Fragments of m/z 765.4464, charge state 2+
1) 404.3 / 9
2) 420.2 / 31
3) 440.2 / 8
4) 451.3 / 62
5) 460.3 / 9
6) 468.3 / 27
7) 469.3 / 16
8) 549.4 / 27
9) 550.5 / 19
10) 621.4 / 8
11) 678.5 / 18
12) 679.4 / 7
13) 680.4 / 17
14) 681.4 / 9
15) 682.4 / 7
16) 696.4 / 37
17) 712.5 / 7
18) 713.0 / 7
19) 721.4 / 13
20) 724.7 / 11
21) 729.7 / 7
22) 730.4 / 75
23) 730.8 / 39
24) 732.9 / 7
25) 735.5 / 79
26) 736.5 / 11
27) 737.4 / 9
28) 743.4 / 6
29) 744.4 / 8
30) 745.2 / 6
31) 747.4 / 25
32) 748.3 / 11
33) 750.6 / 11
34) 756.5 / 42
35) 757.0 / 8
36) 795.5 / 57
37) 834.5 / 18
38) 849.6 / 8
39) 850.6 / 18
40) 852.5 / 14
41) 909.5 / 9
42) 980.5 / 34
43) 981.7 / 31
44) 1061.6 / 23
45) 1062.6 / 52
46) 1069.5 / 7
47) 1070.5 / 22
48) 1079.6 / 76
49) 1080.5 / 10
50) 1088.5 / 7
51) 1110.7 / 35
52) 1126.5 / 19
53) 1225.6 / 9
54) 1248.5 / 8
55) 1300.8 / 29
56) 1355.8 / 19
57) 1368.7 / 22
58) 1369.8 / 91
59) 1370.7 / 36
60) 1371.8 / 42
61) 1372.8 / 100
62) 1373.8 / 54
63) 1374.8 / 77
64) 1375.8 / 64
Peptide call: (+304.21)-DEFVGGAVK(+304.21)
Confidence: 0.99
Mods: a TMTpro tag on the N-terminus and a TMTpro tag on K9
Molecular formula: C57[13C]14H114N12[15N]4O20
Mass error: +2.4 ppm
Explained intensity: 38%
Protein match: Putative calcium binding protein (KY5_3550c, A0A291QAI0)
Residues: 79-87
Protein's organism: Streptomyces formicae
Observed mass: 1528.878 Da
Order not shown by the fragments: none
Assigned peaks: 420.2 is b1, 451.3 is y1, 549.4 is b2, 550.5 is y2, 621.4 is y3, 678.5 is y4, 679.4 is y4+i, 696.4 is b3, 735.5 is y5, 736.5 is y5+i, 756.5 is precursor-H2O²⁺, 795.5 is b4, 834.5 is y6, 852.5 is b5, 909.5 is b6, 980.5 is b7, 981.7 is y7, 1061.6 is b8-H2O, 1079.6 is b8, 1080.5 is b8+i, 1110.7 is y8

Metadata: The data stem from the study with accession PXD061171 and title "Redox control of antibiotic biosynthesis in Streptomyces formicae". Sample source (organism): Streptomyces formicae. Experimental condition: material: whole-cell biomass; medium: SFM agar; time: 5 days growth. Protein digestion was performed with trypsin. The instrument was Orbitrap Eclipse, and the fragmentation method was CID. The fragment scans are low resolution (about ±0.5 m/z).